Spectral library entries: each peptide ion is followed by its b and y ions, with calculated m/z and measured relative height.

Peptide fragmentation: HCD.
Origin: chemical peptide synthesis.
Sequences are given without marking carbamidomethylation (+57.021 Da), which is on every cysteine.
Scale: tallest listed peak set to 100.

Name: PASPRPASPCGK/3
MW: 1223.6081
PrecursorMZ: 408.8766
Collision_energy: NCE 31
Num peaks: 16
147.113 7 y1
169.097 18 b2
204.134 14 y2
255.145 4 b5 2+
256.129 6 b3
364.165 4 y3
382.706 4 b8 2+
461.218 9 y4
485.250 25 y9 2+
509.283 3 b5
528.766 69 y10 2+
548.250 3 y5
564.285 100 y11 2+
716.340 9 y7
764.405 4 b8
969.493 3 y9

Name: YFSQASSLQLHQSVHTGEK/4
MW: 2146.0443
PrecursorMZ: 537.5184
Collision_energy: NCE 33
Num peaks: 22
147.113 26 y1
286.145 4 y5 2+
311.139 38 b2
333.177 18 y3
398.171 4 b3
434.225 40 y4
459.581 5 y12 3+
511.754 32 y9 2+
517.602 11 y14 3+
568.296 20 y10 2+
571.283 31 y5
632.326 14 y11 2+
670.352 13 y6
688.868 30 y12 2+
732.384 43 y13 2+
757.384 37 y7
775.900 62 y14 2+
788.891 7 b14 2+
811.418 100 y15 2+
885.442 28 y8
1022.501 35 y9
1135.585 11 y10

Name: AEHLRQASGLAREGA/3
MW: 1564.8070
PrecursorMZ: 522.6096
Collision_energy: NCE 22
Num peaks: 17
201.087 31 b2
338.146 24 b3
368.198 23 b6 2+
380.701 13 y8 2+
403.717 83 b7 2+
447.233 56 b8 2+
451.230 34 b4
475.744 32 b9 2+
503.257 53 y5
532.286 23 b10 2+
558.299 63 y11 2+
614.841 100 y12 2+
616.341 16 y6
645.855 14 b12 2+
673.363 46 y7
683.371 89 y13 2+
760.395 42 y8

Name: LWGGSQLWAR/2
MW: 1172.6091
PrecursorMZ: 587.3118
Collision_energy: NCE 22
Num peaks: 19
175.119 2 y1
246.156 5 y2
300.171 50 b2
357.192 4 b3
414.214 2 b4
432.235 5 y3
437.730 1 y8 2+
501.246 1 b5
530.770 23 y9 2+
545.319 3 y4
629.304 1 b6
673.378 3 y5
742.388 3 b7
760.410 3 y6
817.432 7 y7
874.453 100 y8
928.468 2 b8
999.505 1 b9
1060.532 3 y9

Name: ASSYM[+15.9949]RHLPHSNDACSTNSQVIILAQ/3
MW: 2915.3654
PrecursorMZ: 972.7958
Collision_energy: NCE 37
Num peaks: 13
147.076 100 y1
218.114 78 y2
712.308 12 b6
756.836 24 b13 2+
792.355 32 b14 2+
849.367 12 b7
872.370 31 b15 2+
915.886 12 b16 2+
962.451 60 b8
966.410 10 b17 2+
1023.431 31 b18 2+
1130.977 76 b20 2+
1180.511 40 b21 2+

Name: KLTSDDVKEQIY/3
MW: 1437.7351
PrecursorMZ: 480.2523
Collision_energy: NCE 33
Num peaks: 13
182.081 100 y1
242.186 7 b2
295.165 23 y2
343.234 4 b3
444.245 3 b8 2+
508.767 10 b9 2+
545.293 8 b5
572.796 14 b10 2+
599.285 8 y10 2+
660.320 21 b6
680.361 3 y5
759.388 38 b7
887.483 8 b8

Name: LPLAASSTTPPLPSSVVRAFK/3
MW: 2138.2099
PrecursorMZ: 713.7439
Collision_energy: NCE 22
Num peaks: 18
147.113 11 y1
261.163 4 y4 2+
324.228 8 b3
365.218 3 y3
395.265 9 b4
466.302 31 b5
495.790 33 y9 2+
553.334 10 b6
640.366 8 b7
649.385 82 y12 2+
699.909 45 y13 2+
750.433 50 y14 2+
793.949 51 y15 2+
837.465 100 y16 2+
872.983 67 y17 2+
908.502 26 y18 2+
990.573 11 y9
1297.763 4 y12

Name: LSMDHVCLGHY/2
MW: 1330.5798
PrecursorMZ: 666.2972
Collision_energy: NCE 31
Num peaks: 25
182.081 7 y1
201.123 36 b2
319.140 71 y2
332.164 1 b3
376.162 45 y3
422.178 2 b7 2+
443.205 41 y7 2+
447.191 10 b4
489.246 19 y4
500.719 31 y8 2+
566.239 55 y9 2+
575.760 55 b10 2+
584.250 40 b5
609.755 100 y10 2+
649.276 70 y5
683.318 40 b6
748.345 49 y6
843.349 25 b7
885.404 35 y7
956.433 14 b8
1000.431 28 y8
1013.454 65 b9
1131.471 14 y9
1150.513 3 b10
1218.503 10 y10

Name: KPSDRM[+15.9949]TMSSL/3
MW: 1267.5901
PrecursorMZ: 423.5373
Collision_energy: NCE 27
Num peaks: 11
132.102 73 y1
157.097 2 b3 2+
219.134 22 y2
226.155 5 b2
306.166 2 y3
416.703 17 b7 2+
428.214 2 b4
482.223 34 b8 2+
525.739 45 b9 2+
538.254 7 y5
569.255 100 b10 2+

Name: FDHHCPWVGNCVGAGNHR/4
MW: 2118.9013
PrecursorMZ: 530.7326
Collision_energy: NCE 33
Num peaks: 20
175.119 23 y1
242.125 2 y4 2+
306.154 8 y6 2+
312.178 3 y2
426.221 2 y3
483.242 22 y4
490.695 17 b7 2+
521.236 8 y10 2+
537.220 6 b4
540.229 14 b8 2+
554.279 16 y5
568.740 12 b9 2+
570.770 3 y11 2+
611.301 100 y6
625.762 16 b10 2+
697.251 13 b5
705.777 8 b11 2+
710.369 10 y7
980.383 3 b7
1079.452 3 b8

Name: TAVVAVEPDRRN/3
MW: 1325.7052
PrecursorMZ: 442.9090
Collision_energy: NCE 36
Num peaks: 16
133.061 11 y1
173.092 79 b2
223.135 49 y3 2+
272.160 14 b3
289.162 8 y2
329.175 46 y5 2+
393.696 7 y6 2+
443.230 20 y7 2+
445.263 35 y3
478.749 86 y8 2+
528.283 100 y9 2+
577.817 56 y10 2+
613.336 19 y11 2+
657.343 9 y5
786.385 15 y6
956.491 7 y8

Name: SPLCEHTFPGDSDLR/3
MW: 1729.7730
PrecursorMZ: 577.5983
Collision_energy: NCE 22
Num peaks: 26
175.119 1 y1
185.092 11 b2
288.203 44 y2
298.176 6 b3
362.658 4 b6 2+
380.185 94 y7 2+
413.182 27 b7 2+
453.719 10 y8 2+
486.716 55 b8 2+
490.262 6 y4
535.242 4 b9 2+
563.753 4 b10 2+
572.773 2 y10 2+
605.289 5 y5
621.266 10 b11 2+
637.294 8 y11 2+
662.310 13 y6
717.309 36 y12 2+
722.296 39 b13 2+
724.308 2 b6
759.363 100 y7
773.851 57 y13 2+
822.378 6 y14 2+
825.356 11 b7
906.432 6 y8
972.424 33 b8

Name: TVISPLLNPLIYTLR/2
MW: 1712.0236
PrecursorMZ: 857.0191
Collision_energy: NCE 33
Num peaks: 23
175.119 9 y1
201.123 100 b2
288.203 2 y2
314.207 27 b3
389.251 6 y3
401.239 22 b4
438.271 13 y7 2+
498.292 4 b5
552.314 16 y4
611.376 7 b6
656.903 59 y11 2+
665.398 6 y5
700.419 21 y12 2+
724.460 4 b7
778.482 3 y6
838.503 3 b8
875.535 58 y7
989.578 46 y8
1102.662 18 y9
1215.746 6 y10
1312.799 63 y11
1399.831 27 y12
1512.915 9 y13